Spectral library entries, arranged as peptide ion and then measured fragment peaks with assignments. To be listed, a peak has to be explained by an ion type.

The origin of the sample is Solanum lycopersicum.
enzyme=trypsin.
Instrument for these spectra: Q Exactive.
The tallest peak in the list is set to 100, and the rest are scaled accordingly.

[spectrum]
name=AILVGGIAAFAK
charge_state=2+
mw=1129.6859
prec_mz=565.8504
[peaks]
1) 120.081 = 86.08% Imm-F
2) 129.102 = 43.07% y1-H2O
3) 130.085 = 9.54% y1-NH3
4) 147.113 = 16.02% y1
5) 157.134 = 90.04% a2
6) 185.129 = 95.21% b2
7) 185.164 = 55.86% internal LV-CO
8) 213.160 = 9.02% internal LV
9) 298.213 = 37.94% b3
10) 339.202 = 12.21% y7²⁺
11) 365.219 = 10.06% y3
12) 507.291 = 14.65% y5
13) 734.418 = 100.00% y8
14) 833.490 = 46.66% y9
15) 946.567 = 40.48% y10
Estimated confidence: 99%

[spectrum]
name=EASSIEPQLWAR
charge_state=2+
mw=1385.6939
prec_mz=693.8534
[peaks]
1) 173.092 = 14.33% a2
2) 173.128 = 4.90% internal SI-CO
3) 175.119 = 8.91% y1
4) 183.077 = 9.45% b2-H2O
5) 201.087 = 9.01% b2
6) 201.124 = 5.70% internal SI
7) 215.139 = 7.09% internal IE-CO
8) 226.119 = 4.50% internal PQ
9) 243.134 = 7.77% internal IE
10) 246.157 = 6.56% y2
11) 270.109 = 6.16% b3-H2O
12) 339.203 = 4.06% internal PQL
13) 357.141 = 11.51% b4-H2O
14) 385.719 = 6.49% y6²⁺
15) 432.236 = 6.69% y3
16) 470.226 = 4.14% b5-H2O
17) 545.320 = 4.28% y4
18) 753.407 = 4.48% y6-NH3
19) 770.431 = 100.00% y6
20) 881.462 = 7.82% y7-H2O
21) 899.473 = 46.70% y7
22) 1012.559 = 15.08% y8
23) 1099.587 = 10.60% y9
24) 1186.621 = 16.15% y10
Estimated confidence: 99%